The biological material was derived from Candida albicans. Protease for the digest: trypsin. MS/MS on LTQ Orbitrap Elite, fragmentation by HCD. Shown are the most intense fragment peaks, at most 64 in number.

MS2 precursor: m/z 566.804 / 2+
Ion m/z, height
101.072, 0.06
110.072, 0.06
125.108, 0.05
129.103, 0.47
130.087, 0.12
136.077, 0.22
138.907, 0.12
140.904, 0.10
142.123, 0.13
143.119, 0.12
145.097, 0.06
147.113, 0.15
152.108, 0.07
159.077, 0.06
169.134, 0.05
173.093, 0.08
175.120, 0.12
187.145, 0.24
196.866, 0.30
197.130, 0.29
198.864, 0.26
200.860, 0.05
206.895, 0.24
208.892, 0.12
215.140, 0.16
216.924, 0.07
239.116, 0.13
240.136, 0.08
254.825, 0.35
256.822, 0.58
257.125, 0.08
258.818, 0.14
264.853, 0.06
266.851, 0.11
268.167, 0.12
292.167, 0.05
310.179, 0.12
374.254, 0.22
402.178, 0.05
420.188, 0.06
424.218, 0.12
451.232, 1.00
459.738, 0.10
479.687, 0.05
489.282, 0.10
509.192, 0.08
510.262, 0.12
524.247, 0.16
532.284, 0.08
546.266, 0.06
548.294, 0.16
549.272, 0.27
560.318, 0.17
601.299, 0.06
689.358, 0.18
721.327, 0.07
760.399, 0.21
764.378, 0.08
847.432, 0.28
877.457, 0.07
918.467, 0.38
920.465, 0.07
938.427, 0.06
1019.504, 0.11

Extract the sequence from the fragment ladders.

The precursor m/z of 566.804 at charge 2+ translates to a neutral mass of 1131.593 Da.

From a start of water plus a proton (19.018), the y ions read from the C-terminal end:
y1 175.120: +156.102 = R
y3 374.254: +199.134 = possibly A + K
y4 489.282: +115.028 = D
y5 560.318: +71.036 = A
y6 689.358: +129.040 = E
y7 760.399: +71.041 = A
y8 847.432: +87.033 = S
y9 918.467: +71.035 = A
Gap between the last y ion and the whole peptide (MH+): 214.13 = possibly L/I + T

Reading, N- to C-terminus: <gap 214.13>ASAEAD<gap 199.134>R (unresolved stretches are given as masses).

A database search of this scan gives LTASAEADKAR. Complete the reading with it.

LT accounts for the 214.13 gap (calc. 214.132).
KA accounts for the 199.134 gap (calc. 199.132).
Calculated mass 1131.588 Da; observed 1131.593 Da.

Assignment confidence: 0.99
Fragment matches:
175.12  y1
374.25  y3
489.28  y4
560.32  y5
689.36  y6
760.40  y7
847.43  y8
424.22  y8 2+
918.47  y9
459.74  y9 2+
510.26  y10 2+
215.14  b2
197.13  b2-H2O
268.17  b3-H2O
187.15  a2